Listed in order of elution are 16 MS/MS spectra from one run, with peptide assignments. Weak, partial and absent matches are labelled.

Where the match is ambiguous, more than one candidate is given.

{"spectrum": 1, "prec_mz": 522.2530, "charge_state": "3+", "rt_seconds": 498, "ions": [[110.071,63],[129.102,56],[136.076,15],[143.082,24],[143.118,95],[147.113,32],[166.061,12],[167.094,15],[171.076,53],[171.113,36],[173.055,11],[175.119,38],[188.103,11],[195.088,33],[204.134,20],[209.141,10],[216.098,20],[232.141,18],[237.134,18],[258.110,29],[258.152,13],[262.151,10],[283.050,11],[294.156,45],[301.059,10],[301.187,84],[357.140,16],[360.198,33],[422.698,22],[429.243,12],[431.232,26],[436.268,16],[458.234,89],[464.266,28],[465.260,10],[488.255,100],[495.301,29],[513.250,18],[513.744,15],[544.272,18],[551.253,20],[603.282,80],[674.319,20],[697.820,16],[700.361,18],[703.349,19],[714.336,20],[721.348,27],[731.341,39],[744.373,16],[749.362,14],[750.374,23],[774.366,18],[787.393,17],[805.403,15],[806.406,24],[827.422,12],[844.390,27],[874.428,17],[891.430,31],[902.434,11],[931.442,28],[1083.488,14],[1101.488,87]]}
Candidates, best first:
  GLVGHP[Oxidation]GSP[Oxidation]GADGAQGR, moderate, 70%
Ion assignments:
mz,ion
175.119,y_1
232.141,y_2
360.198,y_3
431.232,y_4
488.255,y_5
603.282,y_6
674.319,y_7
731.341,y_8
844.390,y_9
422.698,y_9 2+
1101.488,y_12
551.253,y_12 2+
697.820,y_15 2+
171.113,b_2
464.266,b_5
891.430,b_10
1083.488,y_12-H2O
703.349,b_8-H2O
143.118,a_2
436.268,a_5
143.082,internal-P[Oxidation]G-CO
167.094,internal-GH-CO
171.076,internal-P[Oxidation]G
173.055,internal-DG
195.088,internal-GH
258.110,internal-P[Oxidation]GS
294.156,internal-VGH
357.140,internal-P[Oxidation]GAD
110.071,immonium H

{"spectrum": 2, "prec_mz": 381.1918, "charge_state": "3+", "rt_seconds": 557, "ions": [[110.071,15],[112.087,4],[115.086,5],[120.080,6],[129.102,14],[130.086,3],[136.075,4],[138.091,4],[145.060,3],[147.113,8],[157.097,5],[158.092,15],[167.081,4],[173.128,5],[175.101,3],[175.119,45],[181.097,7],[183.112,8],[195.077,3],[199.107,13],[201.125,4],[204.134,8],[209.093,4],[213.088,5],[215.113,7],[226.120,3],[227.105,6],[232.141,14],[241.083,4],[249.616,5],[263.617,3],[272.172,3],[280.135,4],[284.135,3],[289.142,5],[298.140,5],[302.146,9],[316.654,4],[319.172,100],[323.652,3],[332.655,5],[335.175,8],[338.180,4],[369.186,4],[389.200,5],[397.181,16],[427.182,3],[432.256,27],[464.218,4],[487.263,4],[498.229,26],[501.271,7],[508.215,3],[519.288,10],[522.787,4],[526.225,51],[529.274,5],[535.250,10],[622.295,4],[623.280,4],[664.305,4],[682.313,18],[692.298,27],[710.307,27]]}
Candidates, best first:
  EERE[Dehydrated]PSISGR, weak, 40%
  E[Dehydrated]EREPSISGR, very weak, 25%
  EE[Dehydrated]REPSISGR, very weak, 25%
Ion assignments (top candidate):
mz,ion
175.119,y_1
232.141,y_2
319.172,y_3
432.256,y_4
519.288,y_5
338.180,y_9 3+
526.225,b_4
263.617,b_4 2+
623.280,b_5
710.307,b_6
158.092,y_1-NH3
215.113,y_2-NH3
302.146,y_3-NH3
241.083,b_2-H2O
397.181,b_3-H2O
508.215,b_4-H2O
692.298,b_6-H2O
498.229,a_4
682.313,a_6
145.060,internal-SG
173.128,internal-SI-CO
181.097,internal-E[Dehydrated]P-CO
183.112,internal-SI-H2O
201.125,internal-SI
209.093,internal-E[Dehydrated]P
112.087,immonium R-NH3

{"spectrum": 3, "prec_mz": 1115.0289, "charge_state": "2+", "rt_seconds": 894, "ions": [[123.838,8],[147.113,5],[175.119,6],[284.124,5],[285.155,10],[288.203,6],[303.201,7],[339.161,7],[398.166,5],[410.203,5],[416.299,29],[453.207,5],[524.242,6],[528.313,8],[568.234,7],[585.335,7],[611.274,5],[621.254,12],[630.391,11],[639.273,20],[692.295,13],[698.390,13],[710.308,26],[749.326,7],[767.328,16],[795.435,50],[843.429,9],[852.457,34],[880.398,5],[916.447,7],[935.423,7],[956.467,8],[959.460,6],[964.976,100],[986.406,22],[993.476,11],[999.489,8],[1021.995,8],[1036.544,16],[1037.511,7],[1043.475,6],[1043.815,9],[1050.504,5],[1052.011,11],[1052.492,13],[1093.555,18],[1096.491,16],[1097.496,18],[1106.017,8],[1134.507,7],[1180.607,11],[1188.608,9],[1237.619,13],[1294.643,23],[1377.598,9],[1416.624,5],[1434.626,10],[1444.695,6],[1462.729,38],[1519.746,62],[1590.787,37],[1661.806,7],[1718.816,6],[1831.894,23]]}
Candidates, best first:
  GEGGPP[Oxidation]GAAGPAGGSGP[Oxidation]AGPP[Oxidation]GPQGVK, moderate, 75%
Ion assignments:
mz,ion
147.113,y_1
303.201,y_3
528.313,y_5
585.335,y_6
698.390,y_7
795.435,y_8
852.457,y_9
1036.544,y_11
1093.555,y_12
1180.607,y_13
1237.619,y_14
1294.643,y_15
1462.729,y_17
1519.746,y_18
1590.787,y_19
1661.806,y_20
1831.894,y_22
916.447,y_22 2+
964.976,y_23 2+
993.476,y_24 2+
1021.995,y_25 2+
398.166,b_5
568.234,b_7
639.273,b_8
710.308,b_9
767.328,b_10
935.423,b_12
1377.598,b_18
1434.626,b_19
1444.695,y_17-H2O
956.467,y_23-NH3 2+
621.254,b_8-H2O
692.295,b_9-H2O
749.326,b_10-H2O
1416.624,b_19-H2O
611.274,a_8
1106.017,prec-H2O 2+
285.155,internal-QGV
410.203,internal-PP[Oxidation]GAA
453.207,internal-P[Oxidation]GPQG

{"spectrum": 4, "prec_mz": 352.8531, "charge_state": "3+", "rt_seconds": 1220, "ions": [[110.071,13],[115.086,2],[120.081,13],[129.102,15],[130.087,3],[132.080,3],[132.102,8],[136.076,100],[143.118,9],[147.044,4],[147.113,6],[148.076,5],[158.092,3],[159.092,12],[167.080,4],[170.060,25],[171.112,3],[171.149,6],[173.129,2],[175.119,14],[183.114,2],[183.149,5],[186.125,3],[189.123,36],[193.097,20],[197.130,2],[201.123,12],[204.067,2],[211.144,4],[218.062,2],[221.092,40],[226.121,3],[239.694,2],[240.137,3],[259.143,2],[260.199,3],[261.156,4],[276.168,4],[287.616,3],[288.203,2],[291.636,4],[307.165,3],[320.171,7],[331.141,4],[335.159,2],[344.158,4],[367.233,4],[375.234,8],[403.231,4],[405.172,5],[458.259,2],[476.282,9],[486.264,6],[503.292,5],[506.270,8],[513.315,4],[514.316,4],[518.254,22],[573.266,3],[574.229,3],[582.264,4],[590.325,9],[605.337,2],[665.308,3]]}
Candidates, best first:
  [Delta:H(2)C(2)]-VGHFDTLNK, very weak, 35%
Ion assignments:
mz,ion
147.113,y_1
261.156,y_2
590.325,y_5
183.114,b_2
320.171,b_3
582.264,b_5
291.636,b_5 2+
129.102,y_1-H2O
130.087,y_1-NH3
458.259,y_4-NH3
665.308,b_6-H2O
110.071,immonium H
120.081,immonium F

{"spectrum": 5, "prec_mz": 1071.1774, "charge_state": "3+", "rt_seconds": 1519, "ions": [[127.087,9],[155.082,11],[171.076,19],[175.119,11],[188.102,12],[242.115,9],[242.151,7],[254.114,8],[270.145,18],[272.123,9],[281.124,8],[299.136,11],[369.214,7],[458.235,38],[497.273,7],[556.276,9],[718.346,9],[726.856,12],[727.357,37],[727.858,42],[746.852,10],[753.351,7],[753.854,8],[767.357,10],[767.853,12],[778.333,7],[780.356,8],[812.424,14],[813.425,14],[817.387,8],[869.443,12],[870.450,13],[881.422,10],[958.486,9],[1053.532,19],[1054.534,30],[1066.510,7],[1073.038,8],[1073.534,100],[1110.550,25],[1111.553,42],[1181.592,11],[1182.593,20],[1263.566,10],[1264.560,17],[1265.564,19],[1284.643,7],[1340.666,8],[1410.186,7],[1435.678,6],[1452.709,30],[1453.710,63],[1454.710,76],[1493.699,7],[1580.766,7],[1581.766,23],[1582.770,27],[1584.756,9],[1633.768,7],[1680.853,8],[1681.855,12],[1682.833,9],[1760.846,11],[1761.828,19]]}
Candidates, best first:
  GPSGPP[Oxidation]GPDGNKGEP[Oxidation]GVVGAP[Oxidation]GTAGPSGPSGLPGER, very weak, 35%
Ion assignments:
mz,ion
175.119,y_1
458.235,y_4
812.424,y_8
869.443,y_9
1053.532,y_11
1110.550,y_12
1181.592,y_13
1452.709,y_16
726.856,y_16 2+
1580.766,y_18
155.082,b_2
242.115,b_3
299.136,b_4
778.333,b_9
1263.566,b_14
1454.710,b_34 2+
1435.678,y_16-NH3
718.346,y_16-NH3 2+
753.854,y_17-NH3 2+
281.124,b_4-H2O
127.087,a_2
254.114,internal-P[Oxidation]GT-H2O
270.145,internal-P[Oxidation]GV
272.123,internal-P[Oxidation]GT
369.214,internal-P[Oxidation]GVV
497.273,internal-P[Oxidation]GVVGA
870.450,y_9 isotope

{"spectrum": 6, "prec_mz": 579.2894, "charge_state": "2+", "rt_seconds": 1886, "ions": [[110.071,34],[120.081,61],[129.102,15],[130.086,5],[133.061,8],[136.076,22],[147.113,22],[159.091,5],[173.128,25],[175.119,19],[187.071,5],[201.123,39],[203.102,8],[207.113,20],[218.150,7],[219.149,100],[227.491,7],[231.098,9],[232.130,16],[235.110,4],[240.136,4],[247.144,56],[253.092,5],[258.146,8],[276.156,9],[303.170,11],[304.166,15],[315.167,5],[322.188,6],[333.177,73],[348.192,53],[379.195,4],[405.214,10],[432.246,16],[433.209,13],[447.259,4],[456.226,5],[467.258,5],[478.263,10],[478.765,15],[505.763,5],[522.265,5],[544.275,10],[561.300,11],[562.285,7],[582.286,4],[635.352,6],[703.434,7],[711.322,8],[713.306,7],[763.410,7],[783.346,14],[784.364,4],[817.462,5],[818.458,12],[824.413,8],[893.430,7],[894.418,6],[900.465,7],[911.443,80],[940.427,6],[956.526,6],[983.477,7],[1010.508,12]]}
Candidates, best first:
  FVSLEDVQAK + a sodium ion in place of a proton (+21.982 Da) (site open), strong, 90%
Ion assignments:
mz,ion
147.113,y_1
218.150,y_2
582.286,y_5
711.322,y_6
824.413,y_7
911.443,y_8
456.226,y_8 2+
1010.508,y_9
505.763,y_9 2+
247.144,b_2
447.259,b_4
713.306,b_6
940.427,b_8
129.102,y_1-H2O
130.086,y_1-NH3
201.123,y_2-NH3
893.430,y_8-H2O
894.418,y_8-NH3
219.149,a_2
120.081,immonium F

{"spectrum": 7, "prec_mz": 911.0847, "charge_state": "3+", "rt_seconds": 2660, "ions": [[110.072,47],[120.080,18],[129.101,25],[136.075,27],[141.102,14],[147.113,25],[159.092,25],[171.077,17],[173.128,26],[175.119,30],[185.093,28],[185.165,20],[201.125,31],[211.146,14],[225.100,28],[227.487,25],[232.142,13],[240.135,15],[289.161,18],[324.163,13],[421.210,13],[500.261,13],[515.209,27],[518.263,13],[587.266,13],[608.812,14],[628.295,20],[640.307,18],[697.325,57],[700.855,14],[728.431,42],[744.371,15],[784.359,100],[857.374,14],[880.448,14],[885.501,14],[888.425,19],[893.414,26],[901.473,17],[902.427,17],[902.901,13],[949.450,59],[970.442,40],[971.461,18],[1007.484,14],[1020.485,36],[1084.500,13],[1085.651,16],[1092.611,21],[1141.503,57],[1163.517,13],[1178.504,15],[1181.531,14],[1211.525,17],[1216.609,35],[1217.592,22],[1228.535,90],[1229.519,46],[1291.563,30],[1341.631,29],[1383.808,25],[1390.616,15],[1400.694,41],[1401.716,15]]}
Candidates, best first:
  VLSAM[Oxidation]IN[Deamidated]GNDDSGVISGNWSGSYTGGR, moderate, 70%
  VLSAM[Oxidation]INGN[Deamidated]DDSGVISGNWSGSYTGGR, very weak, 15%
  VLSAM[Oxidation]INGNDDSGVISGNWSGSYTGGR at M+1, very weak, 5%
Ion assignments (top candidate):
mz,ion
175.119,y_1
232.142,y_2
289.161,y_3
640.307,y_6
697.325,y_7
784.359,y_8
970.442,y_9
1084.500,y_10
1141.503,y_11
1228.535,y_12
1341.631,y_13
518.263,b_5
1291.563,b_13
1390.616,b_14
1211.525,y_12-NH3
500.261,b_5-H2O
185.165,a_2
136.075,immonium Y
159.092,immonium W

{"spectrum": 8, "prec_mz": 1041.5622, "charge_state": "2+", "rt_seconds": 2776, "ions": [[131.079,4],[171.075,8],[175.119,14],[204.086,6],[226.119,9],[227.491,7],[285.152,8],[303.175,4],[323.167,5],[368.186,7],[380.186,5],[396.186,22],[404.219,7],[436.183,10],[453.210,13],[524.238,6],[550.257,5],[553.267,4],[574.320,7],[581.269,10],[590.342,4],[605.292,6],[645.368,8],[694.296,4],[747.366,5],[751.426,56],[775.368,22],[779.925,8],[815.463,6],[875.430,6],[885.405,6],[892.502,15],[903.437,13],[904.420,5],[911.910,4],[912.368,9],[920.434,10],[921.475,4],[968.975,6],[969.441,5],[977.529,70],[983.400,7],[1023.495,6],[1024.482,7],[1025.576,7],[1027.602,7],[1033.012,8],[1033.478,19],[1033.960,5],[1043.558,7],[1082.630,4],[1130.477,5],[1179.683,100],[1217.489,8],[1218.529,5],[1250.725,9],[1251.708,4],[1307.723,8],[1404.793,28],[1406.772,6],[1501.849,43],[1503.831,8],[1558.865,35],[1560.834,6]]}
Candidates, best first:
  GAP[Oxidation]GPQGPPGAPGPLGIAGLTGAR, moderate, 70%
Ion assignments:
mz,ion
175.119,y_1
303.175,y_3
404.219,y_4
574.320,y_6
645.368,y_7
815.463,y_9
1082.630,y_12
1179.683,y_13
590.342,y_13 2+
1250.725,y_14
1307.723,y_15
1404.793,y_16
1501.849,y_17
751.426,y_17 2+
1558.865,y_18
779.925,y_18 2+
892.502,y_20 2+
977.529,y_22 2+
396.186,b_5
524.238,b_6
581.269,b_7
775.368,b_9
903.437,b_11
885.405,b_11-H2O
875.430,a_11
171.075,internal-P[Oxidation]G
226.119,internal-PQ
453.210,internal-P[Oxidation]GPQG

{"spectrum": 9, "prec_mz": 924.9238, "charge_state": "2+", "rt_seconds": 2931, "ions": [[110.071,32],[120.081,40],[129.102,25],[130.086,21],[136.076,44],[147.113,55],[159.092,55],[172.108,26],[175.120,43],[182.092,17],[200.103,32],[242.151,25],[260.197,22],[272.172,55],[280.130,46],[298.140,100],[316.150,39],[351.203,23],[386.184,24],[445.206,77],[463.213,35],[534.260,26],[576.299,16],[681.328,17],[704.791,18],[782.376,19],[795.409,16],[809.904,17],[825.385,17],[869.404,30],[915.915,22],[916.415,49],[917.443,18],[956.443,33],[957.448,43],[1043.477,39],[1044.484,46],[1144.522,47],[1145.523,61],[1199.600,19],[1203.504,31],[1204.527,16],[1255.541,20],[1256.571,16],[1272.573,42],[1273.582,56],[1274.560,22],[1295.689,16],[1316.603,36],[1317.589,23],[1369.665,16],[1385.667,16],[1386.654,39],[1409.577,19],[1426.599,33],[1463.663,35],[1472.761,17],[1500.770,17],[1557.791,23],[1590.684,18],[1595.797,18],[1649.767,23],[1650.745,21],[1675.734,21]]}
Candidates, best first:
  QAWFIENEEQEYIK, carrying a sodium ion in place of a proton (+21.982 Da) at an undetermined site, strong, 90%
Ion assignments:
mz,ion
147.113,y_1
260.197,y_2
1203.504,y_9
1316.603,y_10
1463.663,y_11
1649.767,y_12
825.385,y_12 2+
200.103,b_2
386.184,b_3
1426.599,b_11
129.102,y_1-H2O
130.086,y_1-NH3
182.092,b_2-H2O
1409.577,b_11-NH3
172.108,a_2
915.915,prec-H2O 2+
916.415,prec-NH3 2+
534.260,internal-QEYI
120.081,immonium F
136.076,immonium Y
159.092,immonium W

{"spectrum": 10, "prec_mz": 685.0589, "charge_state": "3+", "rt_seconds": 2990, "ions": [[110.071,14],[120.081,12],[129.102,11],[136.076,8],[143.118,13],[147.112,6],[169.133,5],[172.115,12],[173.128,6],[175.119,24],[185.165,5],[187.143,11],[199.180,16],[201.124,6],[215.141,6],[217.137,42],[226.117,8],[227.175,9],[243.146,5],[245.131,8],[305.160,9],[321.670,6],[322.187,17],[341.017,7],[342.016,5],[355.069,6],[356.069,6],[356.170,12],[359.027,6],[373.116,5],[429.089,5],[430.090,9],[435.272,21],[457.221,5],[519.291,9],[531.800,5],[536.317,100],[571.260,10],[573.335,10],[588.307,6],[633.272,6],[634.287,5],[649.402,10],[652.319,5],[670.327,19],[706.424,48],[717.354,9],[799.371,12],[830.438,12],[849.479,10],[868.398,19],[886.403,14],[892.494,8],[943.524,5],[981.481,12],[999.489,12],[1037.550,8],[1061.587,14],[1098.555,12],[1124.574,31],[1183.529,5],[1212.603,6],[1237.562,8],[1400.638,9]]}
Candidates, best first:
  ILAAAIKN[Deamidated]SQVILEIDNAR, weak, 60%
  ILAAAIKNSQ[Deamidated]VILEIDNAR, very weak, 20%
Ion assignments (top candidate):
mz,ion
175.119,y_1
588.307,y_5
717.354,y_6
830.438,y_7
943.524,y_8
227.175,b_2
457.221,y_4-H2O
199.180,a_2

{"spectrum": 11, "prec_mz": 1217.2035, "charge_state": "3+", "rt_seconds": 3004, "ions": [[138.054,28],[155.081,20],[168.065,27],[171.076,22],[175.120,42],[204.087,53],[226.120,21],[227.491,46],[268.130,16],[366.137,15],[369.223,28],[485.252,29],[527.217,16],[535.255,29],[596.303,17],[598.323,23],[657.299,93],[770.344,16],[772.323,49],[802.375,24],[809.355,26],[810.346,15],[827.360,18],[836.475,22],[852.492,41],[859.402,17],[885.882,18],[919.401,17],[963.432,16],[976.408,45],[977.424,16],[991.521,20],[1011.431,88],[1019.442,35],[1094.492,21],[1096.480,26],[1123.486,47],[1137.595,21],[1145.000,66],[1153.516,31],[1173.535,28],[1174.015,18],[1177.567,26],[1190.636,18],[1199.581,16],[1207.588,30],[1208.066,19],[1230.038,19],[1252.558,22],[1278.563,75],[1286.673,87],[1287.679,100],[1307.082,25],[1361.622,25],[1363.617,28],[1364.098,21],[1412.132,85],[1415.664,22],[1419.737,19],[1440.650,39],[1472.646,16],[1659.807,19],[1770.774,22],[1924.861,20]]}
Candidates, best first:
  GSQGSQGPAGPP[Oxidation]GPP[Oxidation]GPPGPP[Oxidation]GPSGGGYEFGFDGDFYR, very weak, 25%
  GSQGSQGPAGPP[Oxidation]GPP[Oxidation]GPP[Oxidation]GPPGPSGGGYEFGFDGDFYR, very weak, 10%
Ion assignments (top candidate):
mz,ion
175.120,y_1
485.252,y_3
657.299,y_5
772.323,y_6
919.401,y_7
976.408,y_8
1123.486,y_9
1252.558,y_10
1472.646,y_12
1770.774,y_16
885.882,y_16 2+
1019.442,y_19 2+
1096.480,y_21 2+
1145.000,y_22 2+
1230.038,y_24 2+
1278.563,y_25 2+
1307.082,y_26 2+
1363.617,y_27 2+
1412.132,y_28 2+
1440.650,y_29 2+
770.344,b_9
827.360,b_10
1094.492,b_13
1361.622,b_16
527.217,b_6-H2O
809.355,b_10-H2O
810.346,b_10-NH3
1173.535,b_14-H2O
155.081,internal-GP
171.076,internal-P[Oxidation]G
226.120,internal-GPA
268.130,internal-GPP[Oxidation]
535.255,internal-PP[Oxidation]GPP[Oxidation]G

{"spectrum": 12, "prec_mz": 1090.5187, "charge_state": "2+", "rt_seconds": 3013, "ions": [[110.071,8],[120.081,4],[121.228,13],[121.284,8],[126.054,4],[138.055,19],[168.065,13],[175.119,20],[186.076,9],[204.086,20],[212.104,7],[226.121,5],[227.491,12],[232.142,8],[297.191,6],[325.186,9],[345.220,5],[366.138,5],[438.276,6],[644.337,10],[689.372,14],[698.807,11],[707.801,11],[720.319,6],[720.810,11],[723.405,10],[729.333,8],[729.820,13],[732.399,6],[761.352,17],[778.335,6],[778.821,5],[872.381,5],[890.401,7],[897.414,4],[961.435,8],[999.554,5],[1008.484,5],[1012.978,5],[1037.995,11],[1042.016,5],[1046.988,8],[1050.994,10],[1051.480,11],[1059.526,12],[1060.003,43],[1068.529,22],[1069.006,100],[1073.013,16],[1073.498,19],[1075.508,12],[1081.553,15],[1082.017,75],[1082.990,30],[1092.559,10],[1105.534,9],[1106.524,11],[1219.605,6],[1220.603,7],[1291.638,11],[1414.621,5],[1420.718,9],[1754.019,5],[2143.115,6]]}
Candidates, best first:
  PGGLLLGDEAPNFEANTTIGR and a calcium ion in place of two protons (+37.947 Da), position not fixed by the fragments, strong, 90%
Ion assignments:
mz,ion
175.119,y_1
232.142,y_2
345.220,y_3
732.399,y_7
1219.605,y_11
212.104,b_3
325.186,b_4
438.276,b_5
761.352,b_8
890.401,b_9
961.435,b_10
644.337,y_6-NH3
1105.534,y_10-NH3
778.335,y_14-NH3 2+
872.381,b_9-H2O
297.191,a_4
1082.017,prec-NH3 2+
120.081,immonium F
1220.603,y_11 isotope

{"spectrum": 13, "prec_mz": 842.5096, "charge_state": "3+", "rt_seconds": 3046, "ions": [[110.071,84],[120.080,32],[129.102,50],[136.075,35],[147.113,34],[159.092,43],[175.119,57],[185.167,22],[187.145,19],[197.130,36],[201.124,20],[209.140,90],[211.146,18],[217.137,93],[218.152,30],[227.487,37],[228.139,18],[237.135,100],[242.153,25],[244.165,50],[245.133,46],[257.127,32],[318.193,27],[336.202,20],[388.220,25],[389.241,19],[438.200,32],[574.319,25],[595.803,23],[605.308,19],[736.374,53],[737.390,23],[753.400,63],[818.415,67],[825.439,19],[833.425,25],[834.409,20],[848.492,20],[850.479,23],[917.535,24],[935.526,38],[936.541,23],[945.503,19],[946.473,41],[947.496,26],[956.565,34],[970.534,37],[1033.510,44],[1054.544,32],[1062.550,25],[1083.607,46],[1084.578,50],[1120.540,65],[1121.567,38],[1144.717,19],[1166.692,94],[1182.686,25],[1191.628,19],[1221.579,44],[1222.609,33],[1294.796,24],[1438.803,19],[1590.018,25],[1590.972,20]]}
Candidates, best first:
  HVVLTVQASPVVKPLPSVVWAVAK at M+1, strong, 90%
Ion assignments:
mz,ion
147.113,y_1
218.152,y_2
956.565,y_9
1166.692,y_11
1294.796,y_12
237.135,b_2
336.202,b_3
389.241,b_7 2+
848.492,b_8
935.526,b_9
129.102,y_1-H2O
201.124,y_2-NH3
318.193,b_3-H2O
917.535,b_9-H2O
209.140,a_2
110.071,immonium H
159.092,immonium W

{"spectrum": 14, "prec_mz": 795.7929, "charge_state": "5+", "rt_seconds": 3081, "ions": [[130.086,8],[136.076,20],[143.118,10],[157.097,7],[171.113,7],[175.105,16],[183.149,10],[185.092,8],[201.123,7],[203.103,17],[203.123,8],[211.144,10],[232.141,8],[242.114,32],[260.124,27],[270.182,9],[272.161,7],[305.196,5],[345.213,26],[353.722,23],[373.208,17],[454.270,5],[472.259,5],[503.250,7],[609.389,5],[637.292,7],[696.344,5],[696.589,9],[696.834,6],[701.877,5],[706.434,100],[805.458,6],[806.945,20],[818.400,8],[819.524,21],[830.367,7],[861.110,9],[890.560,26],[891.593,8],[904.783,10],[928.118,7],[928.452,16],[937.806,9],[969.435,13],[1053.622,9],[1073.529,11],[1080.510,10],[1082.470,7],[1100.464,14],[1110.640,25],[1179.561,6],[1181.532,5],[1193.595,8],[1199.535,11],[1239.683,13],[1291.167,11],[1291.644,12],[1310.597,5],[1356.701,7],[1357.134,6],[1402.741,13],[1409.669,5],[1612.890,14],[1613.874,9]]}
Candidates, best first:
  LN[Deamidated]GSEVGHWVLPPAQDQPLVEANHLLHESDTDKDGR, weak, 50%
Ion assignments:
mz,ion
232.141,y_2
1073.529,y_19 2+
928.118,y_25 3+
1080.510,b_10
1193.595,b_11
201.123,a_2
928.452,y_25 3+ isotope

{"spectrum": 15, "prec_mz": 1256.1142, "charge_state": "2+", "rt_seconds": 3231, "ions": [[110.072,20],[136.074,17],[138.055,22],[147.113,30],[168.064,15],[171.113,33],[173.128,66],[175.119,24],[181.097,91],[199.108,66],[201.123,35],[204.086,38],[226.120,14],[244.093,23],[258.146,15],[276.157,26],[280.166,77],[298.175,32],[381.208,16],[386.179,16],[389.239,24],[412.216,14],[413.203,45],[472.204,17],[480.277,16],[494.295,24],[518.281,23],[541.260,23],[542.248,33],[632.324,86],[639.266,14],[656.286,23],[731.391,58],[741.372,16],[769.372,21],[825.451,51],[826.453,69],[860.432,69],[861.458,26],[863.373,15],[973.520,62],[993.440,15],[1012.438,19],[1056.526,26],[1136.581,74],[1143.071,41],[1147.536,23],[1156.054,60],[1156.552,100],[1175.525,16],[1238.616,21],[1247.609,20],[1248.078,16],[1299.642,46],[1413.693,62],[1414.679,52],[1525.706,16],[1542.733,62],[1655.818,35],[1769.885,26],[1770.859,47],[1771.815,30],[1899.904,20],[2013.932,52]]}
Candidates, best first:
  SIPTVNEN[Deamidated]LENYYLEVNELEK, strong, 90%
  SIPTVN[Deamidated]ENLENYYLEVNELEK, very weak, 5%
Ion assignments (top candidate):
mz,ion
147.113,y_1
276.157,y_2
389.239,y_3
518.281,y_4
632.324,y_5
731.391,y_6
860.432,y_7
973.520,y_8
1136.581,y_9
1299.642,y_10
1413.693,y_11
1542.733,y_12
1655.818,y_13
1770.859,y_14
1899.904,y_15
2013.932,y_16
1156.054,y_19 2+
201.123,b_2
298.175,b_3
741.372,b_7
258.146,y_2-H2O
1525.706,y_12-NH3
1147.536,y_19-NH3 2+
280.166,b_3-H2O
381.208,b_4-H2O
480.277,b_5-H2O
173.128,a_2
1247.609,prec-NH3 2+
171.113,internal-PT-CO
181.097,internal-PT-H2O
199.108,internal-PT
244.093,internal-NE
412.216,internal-PTVN
472.204,internal-NEN[Deamidated]L
541.260,internal-PTVNE
656.286,internal-PTVNEN[Deamidated]
136.074,immonium Y
1156.552,y_19 2+ isotope

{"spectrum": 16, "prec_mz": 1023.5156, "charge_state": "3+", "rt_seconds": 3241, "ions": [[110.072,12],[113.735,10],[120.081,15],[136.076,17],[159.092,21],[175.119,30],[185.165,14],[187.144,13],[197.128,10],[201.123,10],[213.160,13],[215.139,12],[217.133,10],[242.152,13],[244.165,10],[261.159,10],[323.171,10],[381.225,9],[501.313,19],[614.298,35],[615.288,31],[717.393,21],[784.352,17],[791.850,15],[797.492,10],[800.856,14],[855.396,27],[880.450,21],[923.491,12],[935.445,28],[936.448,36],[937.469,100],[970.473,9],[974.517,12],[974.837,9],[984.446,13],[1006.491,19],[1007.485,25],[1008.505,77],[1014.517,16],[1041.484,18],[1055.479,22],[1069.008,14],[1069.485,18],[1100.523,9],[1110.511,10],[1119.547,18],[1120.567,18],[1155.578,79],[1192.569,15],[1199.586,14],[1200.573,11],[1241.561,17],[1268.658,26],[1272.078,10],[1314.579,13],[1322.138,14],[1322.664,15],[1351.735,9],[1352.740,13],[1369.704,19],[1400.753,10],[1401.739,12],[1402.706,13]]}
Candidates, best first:
  IVTLTSAFVPVNDQYSIVELQDPNNNR with a sodium ion in place of a proton (+21.982 Da); the site is not settled, very weak, 35%
Ion assignments:
mz,ion
175.119,y_1
614.298,y_5
970.473,y_8
1069.008,y_18 2+
213.160,b_2
185.165,a_2
120.081,immonium F
136.076,immonium Y

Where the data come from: The sample material stems from Bos taurus. Conditions of this sample: strain: Holstein; material: rumen epithelium. Protease for the digest: trypsin. Acquisition: HCD on Q Exactive HF.